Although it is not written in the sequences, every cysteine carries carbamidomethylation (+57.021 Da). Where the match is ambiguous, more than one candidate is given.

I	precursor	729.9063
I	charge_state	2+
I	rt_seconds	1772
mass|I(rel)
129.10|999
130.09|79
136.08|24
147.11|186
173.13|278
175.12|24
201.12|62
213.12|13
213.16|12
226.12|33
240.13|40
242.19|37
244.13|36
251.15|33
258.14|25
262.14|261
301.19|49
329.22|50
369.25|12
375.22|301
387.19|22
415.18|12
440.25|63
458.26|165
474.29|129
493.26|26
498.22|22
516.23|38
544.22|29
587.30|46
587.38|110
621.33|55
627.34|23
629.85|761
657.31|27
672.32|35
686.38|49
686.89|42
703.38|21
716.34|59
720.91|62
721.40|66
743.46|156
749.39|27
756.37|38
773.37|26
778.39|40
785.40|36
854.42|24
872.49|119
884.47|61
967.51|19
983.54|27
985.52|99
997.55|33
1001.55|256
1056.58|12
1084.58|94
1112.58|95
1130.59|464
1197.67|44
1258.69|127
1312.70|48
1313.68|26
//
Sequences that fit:
1) SLKEEEGVLVLDK: 99%
Modifications: none; Chemical formula: C64H111N15O23; Theoretical neutral mass: 1457.7977 Da; Explained intensity: 87%; Cleavages seen: 11 of 12; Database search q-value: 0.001; Source protein: Protein disulfide-isomerase (NEZAVI_LOCUS9495, A0A9P0HDX3); Measured neutral mass: 1457.798 Da; Cleavage: one end was not made by the enzyme
What each peak is:
129.10  y1-H2O
130.09  y1-NH3
147.11  y1
173.13  a2
201.12  b2
213.16  int VL
240.13  int KE-H2O
242.19  int LK
244.13  y2-H2O
258.14  int KE
262.14  y2
329.22  b3
369.25  int GVLV
375.22  y3
387.19  b7^2
415.18  int EEGV
440.25  b4-H2O
458.26  b4
474.29  y4
493.26  b9^2
516.23  int KEEE
587.30  b5
587.38  y5
621.33  y11-NH3^2
629.85  y11^2
716.34  b6
720.91  prec-H2O^2
721.40  prec-NH3^2
743.46  y7
773.37  b7
854.42  b8-H2O
967.51  b9-H2O
983.54  y9-H2O
985.52  b9
1001.55  y9
1056.58  a10
1084.58  b10
1112.58  y10-H2O
1130.59  y10
1197.67  b11
1258.69  y11
1312.70  b12

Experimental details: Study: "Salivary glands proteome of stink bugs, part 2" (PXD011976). organism=Nezara viridula. Sample conditions: material: salivary glands; sex and stage: mature female; extract: soluble protein extract, trypsin digest. The digestion used trypsin. Instrument = Q Exactive Plus.